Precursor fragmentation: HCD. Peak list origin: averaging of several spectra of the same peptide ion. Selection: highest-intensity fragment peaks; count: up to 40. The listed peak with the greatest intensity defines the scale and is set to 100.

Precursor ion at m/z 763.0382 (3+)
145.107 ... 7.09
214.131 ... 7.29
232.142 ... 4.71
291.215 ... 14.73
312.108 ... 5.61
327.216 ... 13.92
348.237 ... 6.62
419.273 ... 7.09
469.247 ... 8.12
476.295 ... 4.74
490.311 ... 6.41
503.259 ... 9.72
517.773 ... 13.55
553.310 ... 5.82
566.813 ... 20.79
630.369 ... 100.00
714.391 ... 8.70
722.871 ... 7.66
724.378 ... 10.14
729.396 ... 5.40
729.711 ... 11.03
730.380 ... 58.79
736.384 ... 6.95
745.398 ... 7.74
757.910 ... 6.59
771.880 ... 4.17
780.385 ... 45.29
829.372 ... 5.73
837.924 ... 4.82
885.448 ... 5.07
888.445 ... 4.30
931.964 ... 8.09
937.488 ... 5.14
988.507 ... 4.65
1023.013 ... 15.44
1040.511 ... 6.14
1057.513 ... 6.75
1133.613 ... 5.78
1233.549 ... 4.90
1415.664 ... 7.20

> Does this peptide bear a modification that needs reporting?
Yes. The peptide carries the following: an iTRAQ 4-plex tag on the N-terminus, phosphorylation on S1, carbamidomethylation on C5, an iTRAQ 4-plex tag on K10 and an iTRAQ 4-plex tag on K17.

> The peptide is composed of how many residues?
Length: 17 residues.

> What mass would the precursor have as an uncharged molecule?
The neutral mass is 2286.093 Da, from (m/z − 1.00728) × 3.

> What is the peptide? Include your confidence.
#1 [iTRAQ4plex]-S[Phospho]ISTC[Carbamidomethyl]GPLDK[iTRAQ4plex]DDPGGQK[iTRAQ4plex]	probable, 85%
#2 [iTRAQ4plex]-SIS[Phospho]TC[Carbamidomethyl]GPLDK[iTRAQ4plex]DDPGGQK[iTRAQ4plex]	unlikely, 10%

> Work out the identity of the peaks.
145.107 = whole tag; 291.215 = y1; 312.108 = b1; 327.216 = b2-98; 419.273 = y2; 476.295 = y3; 503.259 = internal DK[iTRAQ4plex]D; 566.813 = y8(2+); 630.369 = y5; 722.871 = b11-98(2+); 729.396 = y11(2+); 730.380 = prec-98(3+); 745.398 = y6; 757.910 = y12(2+); 780.385 = b12-98(2+); 829.372 = b12(2+); 837.924 = y13(2+); 888.445 = y14(2+); 931.964 = y15(2+); 988.507 = y16(2+); 1057.513 = b9-98

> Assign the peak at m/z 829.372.
The ion observed at m/z 829.372 is b12(2+). It represents the first 12 residues (SISTCGPLDKDD), charge 2+.

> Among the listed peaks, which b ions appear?
b1 and b12.